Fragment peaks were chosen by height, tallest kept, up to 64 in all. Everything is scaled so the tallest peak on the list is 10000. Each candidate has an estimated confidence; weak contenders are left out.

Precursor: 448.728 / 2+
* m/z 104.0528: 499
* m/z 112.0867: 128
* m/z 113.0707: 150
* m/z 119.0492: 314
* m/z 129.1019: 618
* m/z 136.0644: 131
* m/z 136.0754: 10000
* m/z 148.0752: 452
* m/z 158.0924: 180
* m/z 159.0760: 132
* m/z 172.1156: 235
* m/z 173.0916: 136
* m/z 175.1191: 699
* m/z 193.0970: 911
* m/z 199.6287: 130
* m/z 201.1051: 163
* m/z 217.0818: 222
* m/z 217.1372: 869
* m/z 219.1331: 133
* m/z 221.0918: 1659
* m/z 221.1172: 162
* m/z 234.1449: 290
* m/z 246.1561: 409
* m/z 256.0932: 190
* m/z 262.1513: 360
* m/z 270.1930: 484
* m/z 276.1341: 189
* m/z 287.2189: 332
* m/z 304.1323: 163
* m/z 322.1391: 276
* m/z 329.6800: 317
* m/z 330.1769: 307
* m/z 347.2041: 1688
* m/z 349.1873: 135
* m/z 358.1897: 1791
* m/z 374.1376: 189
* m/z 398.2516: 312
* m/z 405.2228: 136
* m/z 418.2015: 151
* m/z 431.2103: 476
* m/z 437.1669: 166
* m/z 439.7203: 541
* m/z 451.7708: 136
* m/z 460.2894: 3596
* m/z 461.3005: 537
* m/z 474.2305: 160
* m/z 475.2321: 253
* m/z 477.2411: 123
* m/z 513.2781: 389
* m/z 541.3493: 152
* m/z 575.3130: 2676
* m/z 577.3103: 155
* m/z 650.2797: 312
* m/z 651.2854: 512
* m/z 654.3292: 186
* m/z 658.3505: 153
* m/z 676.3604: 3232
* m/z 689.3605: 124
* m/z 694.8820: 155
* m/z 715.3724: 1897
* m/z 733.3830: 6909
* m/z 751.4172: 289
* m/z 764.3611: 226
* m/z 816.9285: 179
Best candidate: YGTDLTAR
Conf.: near certain, 99%
PTMs: none; Cleavages seen: 7 of 7; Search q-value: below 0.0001; Organism: Akkermansia muciniphila; Measured neutral mass: 895.441 Da; Order not fixed by the main ion series: none
Peaks accounted for:
y1 175.1191
y2 246.1561
y3 347.2041
y4 460.2894
y5 575.3130
y6 676.3604
y7 733.3830
b2 221.0918
b3 322.1391
b4 437.1669
y1-NH3 158.0924
y3-NH3 330.1769
y6-H2O 658.3505
y6-H2O++ 329.6800
y7-H2O 715.3724
y7-H2O++ 358.1897
b3-H2O 304.1323
a2 193.0970
p-H2O++ 439.7203
int. GT 159.0760
int. TA 173.0916
int. TD 217.0818
int. TDLT 431.2103
immonium R-NH3 112.0867
immonium Y 136.0754

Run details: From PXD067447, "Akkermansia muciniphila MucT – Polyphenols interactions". Species: Akkermansia muciniphila ATCC BAA-835. Recorded for this sample: strain: MucT (ATCC BAA-835); material: cells; medium: basal medium; treatment: vehicle control; time: 21 h. enzyme=trypsin. Setup: Orbitrap Exploris 480, HCD.